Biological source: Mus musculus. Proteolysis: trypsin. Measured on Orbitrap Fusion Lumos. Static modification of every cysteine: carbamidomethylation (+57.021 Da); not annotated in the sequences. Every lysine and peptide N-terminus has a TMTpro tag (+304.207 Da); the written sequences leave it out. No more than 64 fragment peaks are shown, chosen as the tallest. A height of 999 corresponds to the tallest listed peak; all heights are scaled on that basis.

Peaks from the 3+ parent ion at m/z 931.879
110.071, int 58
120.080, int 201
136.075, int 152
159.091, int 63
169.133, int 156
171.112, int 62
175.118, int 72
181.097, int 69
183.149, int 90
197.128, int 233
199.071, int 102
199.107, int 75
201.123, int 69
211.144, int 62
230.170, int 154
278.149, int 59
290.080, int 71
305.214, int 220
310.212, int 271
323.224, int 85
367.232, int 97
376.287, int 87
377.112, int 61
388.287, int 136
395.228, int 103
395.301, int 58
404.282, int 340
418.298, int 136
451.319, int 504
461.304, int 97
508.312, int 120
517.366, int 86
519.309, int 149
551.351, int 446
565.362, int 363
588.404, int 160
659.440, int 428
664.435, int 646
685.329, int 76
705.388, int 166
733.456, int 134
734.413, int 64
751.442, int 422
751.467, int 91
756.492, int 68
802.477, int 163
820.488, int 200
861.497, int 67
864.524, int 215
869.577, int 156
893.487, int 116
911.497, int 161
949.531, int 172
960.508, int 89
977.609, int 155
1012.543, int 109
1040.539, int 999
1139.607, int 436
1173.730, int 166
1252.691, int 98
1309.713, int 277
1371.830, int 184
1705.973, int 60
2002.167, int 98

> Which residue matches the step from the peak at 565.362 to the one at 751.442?
The gap equals 186.080 and corresponds to tryptophan (W), which has a residue mass of 186.079.

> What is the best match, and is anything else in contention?
#1 VFLSCEVIGIPTPVLIWNK (99%)

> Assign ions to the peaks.
y1 451.319
y2 565.362
y3 751.442
y4 864.524
y5 977.609
y7 1173.730
y9 1371.830
b1 404.282
b2 551.351
b3 664.435
b4 751.467
b5 911.497
b6 1040.539
b7 1139.607
b8 1252.691
b9 1309.713
y3-NH3 734.413
b4-H2O 733.456
b5-H2O 893.487
a1 376.287
a6 1012.543
int. PV-CO 169.133
int. IG 171.112
int. PT-H2O 181.097
int. IP-CO 183.149
int. PV 197.128
int. PT 199.107
int. LS 201.123
int. IP 211.144
int. CE 290.080
int. PVL 310.212
int. SCE 377.112
int. PTPV 395.228
int. PTPVL 508.312
immonium F 120.080
immonium W 159.091
tag ion 305.214